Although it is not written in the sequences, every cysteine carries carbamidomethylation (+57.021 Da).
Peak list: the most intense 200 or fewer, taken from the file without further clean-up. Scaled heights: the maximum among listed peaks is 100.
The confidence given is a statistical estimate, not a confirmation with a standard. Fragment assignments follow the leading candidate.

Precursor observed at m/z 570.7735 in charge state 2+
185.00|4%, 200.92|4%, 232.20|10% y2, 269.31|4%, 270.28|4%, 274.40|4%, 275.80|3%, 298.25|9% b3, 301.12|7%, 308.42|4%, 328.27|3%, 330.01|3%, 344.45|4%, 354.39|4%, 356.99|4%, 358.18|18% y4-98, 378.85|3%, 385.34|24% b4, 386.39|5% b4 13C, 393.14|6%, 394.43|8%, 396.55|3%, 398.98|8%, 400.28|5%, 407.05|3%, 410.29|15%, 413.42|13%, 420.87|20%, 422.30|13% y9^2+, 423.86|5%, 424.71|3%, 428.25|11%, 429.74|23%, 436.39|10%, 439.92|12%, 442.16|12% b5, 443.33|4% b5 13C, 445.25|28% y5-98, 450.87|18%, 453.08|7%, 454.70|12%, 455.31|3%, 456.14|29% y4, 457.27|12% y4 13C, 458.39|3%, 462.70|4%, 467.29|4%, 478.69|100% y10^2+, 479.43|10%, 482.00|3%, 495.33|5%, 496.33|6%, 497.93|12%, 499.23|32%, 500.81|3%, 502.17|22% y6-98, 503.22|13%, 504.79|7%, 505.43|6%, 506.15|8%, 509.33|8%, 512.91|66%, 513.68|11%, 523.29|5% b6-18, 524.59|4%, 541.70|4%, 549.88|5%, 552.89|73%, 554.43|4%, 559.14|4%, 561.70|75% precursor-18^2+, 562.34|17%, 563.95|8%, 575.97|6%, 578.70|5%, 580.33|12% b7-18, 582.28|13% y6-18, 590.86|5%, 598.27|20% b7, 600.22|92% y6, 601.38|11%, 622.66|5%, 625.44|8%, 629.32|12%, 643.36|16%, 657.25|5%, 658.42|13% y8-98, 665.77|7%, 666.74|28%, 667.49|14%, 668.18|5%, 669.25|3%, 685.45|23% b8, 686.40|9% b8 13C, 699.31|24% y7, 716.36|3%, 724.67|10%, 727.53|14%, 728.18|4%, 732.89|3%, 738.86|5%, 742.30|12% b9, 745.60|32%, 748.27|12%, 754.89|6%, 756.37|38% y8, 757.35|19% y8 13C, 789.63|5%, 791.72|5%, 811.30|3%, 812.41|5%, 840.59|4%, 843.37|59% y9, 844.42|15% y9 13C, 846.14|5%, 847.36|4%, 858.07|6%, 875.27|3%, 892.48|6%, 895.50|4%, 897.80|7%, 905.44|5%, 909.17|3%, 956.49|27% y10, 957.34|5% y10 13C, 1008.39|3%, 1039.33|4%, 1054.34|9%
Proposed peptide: ALLSGVGSGS[Phospho]GR - secure, 99%
Formula: C43H78N15O19P
Monoisotopic mass: 1139.5336 Da
Explained intensity: 47%
Bond coverage: 9 of 11
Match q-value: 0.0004
Order taken from the database: A1-L2, G11-R12

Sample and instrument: The study asks which phosphorylation events depend on the kinase TAR1 in Chlamydomonas reinhardtii under photoautotrophic nitrogen-deficient conditions with air containing 5% CO2. Wild type, the tar1-1 mutant and a third line (C1, probably a complemented line) were sampled at 0, 0.5 and 6 h, with four replicates each, for phosphoproteomics. Experimental condition: organism: Chlamydomonas reinhardtii; material: cells; medium: photoautotrophic, nitrogen-deficient, air with 5% CO2. The sample was digested using trypsin. Acquisition instrument: LTQ Orbitrap. MS2 resolution: low (0.5 m/z tolerance).